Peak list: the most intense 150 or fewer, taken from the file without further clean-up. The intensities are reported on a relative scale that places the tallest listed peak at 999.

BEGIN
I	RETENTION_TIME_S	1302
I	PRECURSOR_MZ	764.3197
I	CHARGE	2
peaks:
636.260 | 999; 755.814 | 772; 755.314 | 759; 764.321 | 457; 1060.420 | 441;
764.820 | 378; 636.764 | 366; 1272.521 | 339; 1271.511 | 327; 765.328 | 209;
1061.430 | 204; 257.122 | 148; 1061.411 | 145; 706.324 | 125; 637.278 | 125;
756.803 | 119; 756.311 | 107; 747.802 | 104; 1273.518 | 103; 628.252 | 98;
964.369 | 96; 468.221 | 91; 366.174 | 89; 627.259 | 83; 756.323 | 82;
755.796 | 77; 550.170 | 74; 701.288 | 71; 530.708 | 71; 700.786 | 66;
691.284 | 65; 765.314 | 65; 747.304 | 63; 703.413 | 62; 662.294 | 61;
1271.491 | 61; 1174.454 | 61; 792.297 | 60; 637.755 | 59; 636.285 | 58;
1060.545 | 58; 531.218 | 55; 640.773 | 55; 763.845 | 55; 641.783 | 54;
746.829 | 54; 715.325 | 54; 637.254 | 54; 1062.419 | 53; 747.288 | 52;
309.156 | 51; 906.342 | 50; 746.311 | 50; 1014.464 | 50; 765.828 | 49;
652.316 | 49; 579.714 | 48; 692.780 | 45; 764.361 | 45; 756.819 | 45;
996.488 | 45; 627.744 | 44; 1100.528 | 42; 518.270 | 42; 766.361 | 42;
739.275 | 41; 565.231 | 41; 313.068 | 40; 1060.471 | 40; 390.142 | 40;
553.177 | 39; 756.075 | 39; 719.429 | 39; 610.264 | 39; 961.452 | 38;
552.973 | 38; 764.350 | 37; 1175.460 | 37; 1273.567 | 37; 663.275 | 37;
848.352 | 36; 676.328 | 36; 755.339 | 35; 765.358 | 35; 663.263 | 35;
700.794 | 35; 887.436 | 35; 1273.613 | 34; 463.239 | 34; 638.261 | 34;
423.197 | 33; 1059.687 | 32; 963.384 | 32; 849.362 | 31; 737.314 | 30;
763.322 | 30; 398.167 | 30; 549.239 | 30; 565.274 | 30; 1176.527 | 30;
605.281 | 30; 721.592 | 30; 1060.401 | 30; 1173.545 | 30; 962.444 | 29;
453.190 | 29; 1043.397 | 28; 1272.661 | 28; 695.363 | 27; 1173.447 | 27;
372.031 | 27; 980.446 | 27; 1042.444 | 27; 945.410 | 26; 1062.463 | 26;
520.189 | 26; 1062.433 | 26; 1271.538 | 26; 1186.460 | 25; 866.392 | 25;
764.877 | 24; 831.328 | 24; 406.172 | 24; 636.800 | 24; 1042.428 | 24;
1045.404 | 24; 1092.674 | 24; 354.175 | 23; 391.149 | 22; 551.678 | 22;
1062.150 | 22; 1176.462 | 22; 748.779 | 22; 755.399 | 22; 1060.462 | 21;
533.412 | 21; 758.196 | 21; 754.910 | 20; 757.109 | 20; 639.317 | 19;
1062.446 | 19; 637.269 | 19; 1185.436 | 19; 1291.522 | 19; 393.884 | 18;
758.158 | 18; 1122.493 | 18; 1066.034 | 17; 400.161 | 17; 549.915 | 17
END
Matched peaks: 390.142 = y2, 550.170 = y3, 663.263 = y4, 792.297 = y5, 906.342 = y6, 1060.420 = y8, 530.708 = y8++, 1174.454 = y9, 1271.511 = y10, 636.260 = y10++, 257.122 = b2, 354.175 = b3, 468.221 = b4, 565.274 = b5, 1043.397 = y8-NH3, 627.259 = y10-H2O++, 627.744 = y10-NH3++, 691.284 = y11-H2O++, 848.352 = b8-NH3, 961.452 = b9-NH3, 715.325 = p-H3PO4++, 755.314 = p-H2O++, 755.814 = p-NH3++, 764.321 = p++, 309.156 = internal-PNP, 398.167 = internal-PGNE, 391.149 = y2 isotope, 636.764 = y10++ isotope, 637.269 = y10++ 2nd isotope, 756.311 = p-NH3++ isotope, 756.819 = p-NH3++ 2nd isotope, 764.820 = p++ isotope, 765.328 = p++ 2nd isotope, 765.828 = p++ 3rd isotope, 849.362 = b8-NH3 isotope, 1175.460 = y9 isotope, 1176.462 = y9 2nd isotope, 1272.521 = y10 isotope, 1273.518 = y10 2nd isotope
Assignment: QQPNPGNELC[Carbamidomethyl]Y[Phospho]K
Reliability: 99%
Modifications: carbamidomethylation on C10 and phosphorylation on Y11; Calculated mass: 1526.6225 Da; Bonds covered: 9 of 11; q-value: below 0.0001; Protein: Tubulin--tyrosine ligase-like protein 12 (TTLL12, Q14166); Position in protein: 89-100; Taxon: Homo sapiens; Neutral mass: 1526.625 Da

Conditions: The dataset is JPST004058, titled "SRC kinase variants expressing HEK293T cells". Species: Homo sapiens. Sample conditions: strain: HEK293T; material: cell lysate; extract: TiO2 phosphopeptide enrichment. Peptides were produced with trypsin as the protease.